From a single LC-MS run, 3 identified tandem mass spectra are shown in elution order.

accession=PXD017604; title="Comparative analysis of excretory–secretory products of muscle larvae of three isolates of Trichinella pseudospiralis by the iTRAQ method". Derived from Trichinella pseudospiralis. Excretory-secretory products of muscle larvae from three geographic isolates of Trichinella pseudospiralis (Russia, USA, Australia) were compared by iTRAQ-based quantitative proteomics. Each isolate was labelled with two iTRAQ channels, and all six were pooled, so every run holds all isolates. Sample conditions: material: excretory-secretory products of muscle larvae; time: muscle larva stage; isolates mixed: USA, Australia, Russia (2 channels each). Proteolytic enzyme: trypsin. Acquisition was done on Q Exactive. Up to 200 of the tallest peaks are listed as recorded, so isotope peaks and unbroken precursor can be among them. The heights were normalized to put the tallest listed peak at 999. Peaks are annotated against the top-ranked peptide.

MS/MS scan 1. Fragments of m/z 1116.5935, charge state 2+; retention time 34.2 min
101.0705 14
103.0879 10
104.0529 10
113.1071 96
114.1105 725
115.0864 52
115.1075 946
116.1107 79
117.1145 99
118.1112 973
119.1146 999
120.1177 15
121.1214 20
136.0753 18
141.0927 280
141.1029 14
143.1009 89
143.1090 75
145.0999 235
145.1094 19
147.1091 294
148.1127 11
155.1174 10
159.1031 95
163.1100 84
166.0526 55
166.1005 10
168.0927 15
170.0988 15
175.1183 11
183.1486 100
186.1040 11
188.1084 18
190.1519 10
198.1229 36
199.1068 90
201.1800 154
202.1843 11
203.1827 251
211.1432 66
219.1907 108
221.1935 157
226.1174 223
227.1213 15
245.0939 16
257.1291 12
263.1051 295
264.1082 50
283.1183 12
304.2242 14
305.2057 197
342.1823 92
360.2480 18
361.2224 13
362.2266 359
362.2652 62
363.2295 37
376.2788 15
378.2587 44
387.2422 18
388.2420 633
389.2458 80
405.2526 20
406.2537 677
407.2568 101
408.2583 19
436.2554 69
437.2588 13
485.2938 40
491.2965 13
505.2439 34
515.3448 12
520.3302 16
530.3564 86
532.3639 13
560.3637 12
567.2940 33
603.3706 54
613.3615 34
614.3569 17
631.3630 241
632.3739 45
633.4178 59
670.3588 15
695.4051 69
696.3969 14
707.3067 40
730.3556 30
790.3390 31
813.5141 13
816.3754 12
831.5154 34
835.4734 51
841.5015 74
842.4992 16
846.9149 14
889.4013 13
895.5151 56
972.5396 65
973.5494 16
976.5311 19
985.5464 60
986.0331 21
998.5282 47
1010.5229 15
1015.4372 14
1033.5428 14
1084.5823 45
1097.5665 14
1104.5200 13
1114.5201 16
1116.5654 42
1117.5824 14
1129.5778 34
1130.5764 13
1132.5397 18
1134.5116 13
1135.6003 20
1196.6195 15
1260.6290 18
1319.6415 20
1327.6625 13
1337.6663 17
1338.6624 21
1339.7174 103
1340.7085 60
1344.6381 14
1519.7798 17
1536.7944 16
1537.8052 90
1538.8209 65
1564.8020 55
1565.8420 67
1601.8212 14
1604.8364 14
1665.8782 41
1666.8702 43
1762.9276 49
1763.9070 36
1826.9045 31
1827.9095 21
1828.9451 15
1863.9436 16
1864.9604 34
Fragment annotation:
166.0526 y1 +M(ox)
263.1051 y2 +P
695.4051 y3 +K(itraq8)
895.5151 y5 +TV
1010.5229 y6 +D
1097.5665 y7 +S
1260.6290 y8 +Y
1601.8212 y11 +PIM
1826.9045 y13 +PQ
406.2537 b1 +(itraq8)-T
631.3630 b3 +PQ
841.5015 b5 +PI
972.5396 b6 +M
1135.6003 b7 +Y
1337.6663 b9 +SD
1537.8052 b11 +TV
985.5464 b12(2+) +K(itraq8)
199.1068 y2-CH4SO
245.0939 y2-H2O
831.5154 y5-CH4SO
1665.8782 y12-CH4SO
1762.9276 y13-CH4SO
485.2938 b2-H2O
613.3615 b3-H2O
614.3569 b3-NH3
1319.6415 b9-H2O
1519.7798 b11-H2O
976.5311 b12-H2O(2+)
378.2587 a1
603.3706 a3
1084.5823 precursor-CH4SO(2+)
342.1823 int. PIM
436.2554 int. PQPI
505.2439 int. PIMY
567.2940 int. PQPIM
633.4178 int. TVK(itraq8)
730.3556 int. PQPIMY
101.0705 immonium Q
104.0529 immonium M
136.0753 immonium Y
113.1071 reporter ion
114.1105 reporter ion
115.1075 reporter ion
116.1107 reporter ion
117.1145 reporter ion
118.1112 reporter ion
119.1146 reporter ion
120.1177 reporter ion
121.1214 reporter ion
264.1082 y2+i
407.2568 b1+i
408.2583 b1+2i
437.2588 int. PQPI+i
842.4992 b5+i
973.5494 b6+i
1338.6624 b9+i
1538.8209 b11+i
1666.8702 y12-CH4SO+i
1827.9095 y13+i
Top candidate: (itraq8)-TPQPIMYSDTVK(itraq8)PM(ox)
Estimated probability: 0.95
Competing matches: (itraq8)-TPQPIMYSDTVK(itraq8)P(ox)M, probability 0.05
These differ only in where the modification sits.
Modifications: an iTRAQ 8-plex tag on the N-terminus, an iTRAQ 8-plex tag on K12 and oxidation on M14
Precursor mass error: -3.0 ppm
Backbone bonds with an ion: 10 of 13
Observed mass: 2231.172 Da
Specificity: one end was not made by the enzyme

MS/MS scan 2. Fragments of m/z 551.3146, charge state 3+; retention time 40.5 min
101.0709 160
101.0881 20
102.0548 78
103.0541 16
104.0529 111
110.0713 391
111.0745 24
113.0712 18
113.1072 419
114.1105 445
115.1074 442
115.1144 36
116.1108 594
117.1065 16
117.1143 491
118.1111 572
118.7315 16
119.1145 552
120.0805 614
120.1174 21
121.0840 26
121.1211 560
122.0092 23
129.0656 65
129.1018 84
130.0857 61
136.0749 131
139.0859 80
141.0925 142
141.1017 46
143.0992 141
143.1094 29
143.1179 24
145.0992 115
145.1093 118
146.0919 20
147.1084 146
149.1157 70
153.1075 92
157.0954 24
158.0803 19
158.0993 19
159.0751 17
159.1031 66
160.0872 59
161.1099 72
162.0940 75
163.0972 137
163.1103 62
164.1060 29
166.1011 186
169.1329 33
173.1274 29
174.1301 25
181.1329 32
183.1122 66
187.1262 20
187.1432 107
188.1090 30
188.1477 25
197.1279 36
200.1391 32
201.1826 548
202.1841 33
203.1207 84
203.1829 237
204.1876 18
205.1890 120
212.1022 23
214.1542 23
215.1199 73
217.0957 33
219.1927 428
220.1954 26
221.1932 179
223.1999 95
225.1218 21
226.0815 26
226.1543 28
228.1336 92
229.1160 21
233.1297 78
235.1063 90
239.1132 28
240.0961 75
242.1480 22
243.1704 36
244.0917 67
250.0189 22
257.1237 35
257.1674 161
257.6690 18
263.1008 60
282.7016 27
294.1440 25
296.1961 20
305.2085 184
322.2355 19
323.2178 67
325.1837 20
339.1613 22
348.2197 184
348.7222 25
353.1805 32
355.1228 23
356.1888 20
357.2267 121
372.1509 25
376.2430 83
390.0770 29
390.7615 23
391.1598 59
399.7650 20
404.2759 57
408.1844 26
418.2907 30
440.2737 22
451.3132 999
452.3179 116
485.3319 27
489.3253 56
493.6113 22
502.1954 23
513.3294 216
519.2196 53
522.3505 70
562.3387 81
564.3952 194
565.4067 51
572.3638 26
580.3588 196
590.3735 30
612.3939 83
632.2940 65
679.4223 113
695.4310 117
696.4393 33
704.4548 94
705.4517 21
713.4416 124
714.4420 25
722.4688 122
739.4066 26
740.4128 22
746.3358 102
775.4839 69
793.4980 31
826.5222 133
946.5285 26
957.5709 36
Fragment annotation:
451.3132 y1 +K(itraq8)
564.3952 y2 +L
282.7016 y2(2+)
722.4688 y4 +GT
793.4980 y5 +A
695.4310 y10(2+)
263.1008 b2 +FD
391.1598 b3 +Q
519.2196 b4 +Q
632.2940 b5 +L
746.3358 b6 +N
704.4548 y4-H2O
775.4839 y5-H2O
502.1954 b4-NH3
235.1063 a2
242.1480 int. LAG
356.1888 int. QLN
101.0709 immonium Q
305.2085 intact tag
113.1072 reporter ion
114.1105 reporter ion
115.1074 reporter ion
115.1144 reporter ion
116.1108 reporter ion
117.1065 reporter ion
117.1143 reporter ion
118.1111 reporter ion
119.1145 reporter ion
120.1174 reporter ion
121.1211 reporter ion
452.3179 y1+i
705.4517 y4-H2O+i
Top candidate: FDQQLNLAGTLK(itraq8)
Estimated probability: 0.99
Modifications: an iTRAQ 8-plex tag on K12
Precursor mass error: -1.7 ppm
Backbone bonds with an ion: 9 of 11
Observed mass: 1650.922 Da

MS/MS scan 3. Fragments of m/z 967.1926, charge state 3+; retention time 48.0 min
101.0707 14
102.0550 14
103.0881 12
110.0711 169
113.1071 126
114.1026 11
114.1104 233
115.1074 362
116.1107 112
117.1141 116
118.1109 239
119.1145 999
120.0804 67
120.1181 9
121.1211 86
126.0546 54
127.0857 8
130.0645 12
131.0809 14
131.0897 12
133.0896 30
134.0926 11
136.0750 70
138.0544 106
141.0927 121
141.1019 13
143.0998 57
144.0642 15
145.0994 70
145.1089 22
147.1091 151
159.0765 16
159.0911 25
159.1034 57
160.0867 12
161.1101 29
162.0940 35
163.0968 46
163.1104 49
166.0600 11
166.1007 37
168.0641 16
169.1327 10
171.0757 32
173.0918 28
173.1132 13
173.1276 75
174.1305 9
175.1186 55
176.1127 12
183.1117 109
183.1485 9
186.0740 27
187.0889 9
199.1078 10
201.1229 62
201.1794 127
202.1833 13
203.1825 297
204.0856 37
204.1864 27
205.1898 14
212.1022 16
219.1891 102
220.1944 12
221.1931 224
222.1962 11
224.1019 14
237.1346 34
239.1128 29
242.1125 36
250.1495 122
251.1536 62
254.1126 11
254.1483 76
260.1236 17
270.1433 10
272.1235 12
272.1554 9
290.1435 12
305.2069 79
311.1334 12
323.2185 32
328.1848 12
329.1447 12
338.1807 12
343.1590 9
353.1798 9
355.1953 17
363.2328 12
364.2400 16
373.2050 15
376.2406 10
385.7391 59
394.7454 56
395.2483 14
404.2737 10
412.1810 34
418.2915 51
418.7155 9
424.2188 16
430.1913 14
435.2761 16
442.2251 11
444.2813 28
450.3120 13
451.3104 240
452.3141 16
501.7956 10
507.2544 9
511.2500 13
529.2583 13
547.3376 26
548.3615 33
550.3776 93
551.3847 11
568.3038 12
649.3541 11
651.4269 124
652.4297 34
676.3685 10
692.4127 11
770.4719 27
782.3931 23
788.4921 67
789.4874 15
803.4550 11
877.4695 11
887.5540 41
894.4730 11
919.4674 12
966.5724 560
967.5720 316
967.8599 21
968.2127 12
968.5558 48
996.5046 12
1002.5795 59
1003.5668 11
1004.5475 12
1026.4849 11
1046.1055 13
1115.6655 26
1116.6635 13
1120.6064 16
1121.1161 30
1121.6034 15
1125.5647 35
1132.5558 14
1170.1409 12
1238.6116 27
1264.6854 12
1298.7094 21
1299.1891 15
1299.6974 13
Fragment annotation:
451.3104 y1 +K(itraq8)
550.3776 y2 +V
651.4269 y3 +T
788.4921 y4 +H
394.7454 y4(2+)
887.5540 y5 +V
444.2813 y5(2+)
1002.5795 y6 +D
501.7956 y6(2+)
1115.6655 y7 +I
1046.1055 y13(2+)
1120.6064 y14(2+) +C(mmts)
1170.1409 y15(2+) +V
201.1229 b2 +IS
272.1554 b3 +A
373.2050 b4 +T
770.4719 y4-H2O
385.7391 y4-H2O(2+)
435.2761 y5-H2O(2+)
183.1117 b2-H2O
254.1483 b3-H2O
355.1953 b4-H2O
442.2251 b5-H2O
173.1276 a2
242.1125 int. SAT-H2O
260.1236 int. SAT
328.1848 int. VID
338.1807 int. VHT
102.0550 immonium E
110.0711 immonium H
113.1071 reporter ion
114.1026 reporter ion
114.1104 reporter ion
115.1074 reporter ion
116.1107 reporter ion
117.1141 reporter ion
118.1109 reporter ion
119.1145 reporter ion
120.1181 reporter ion
121.1211 reporter ion
174.1305 a2+i
395.2483 y4(2+)+i
452.3141 y1+i
551.3847 y2+i
652.4297 y3+i
1116.6635 y7+i
1121.1161 y14(2+)+i
Top candidate: ISATSTVC(mmts)SLK(itraq8)DEVIDVHTVK(itraq8)
Estimated probability: 0.99
Modifications: methylthio (MMTS) blocking on C8, an iTRAQ 8-plex tag on K11 and an iTRAQ 8-plex tag on K21
Precursor mass error: -3.3 ppm
Backbone bonds with an ion: 13 of 20
Observed mass: 2898.556 Da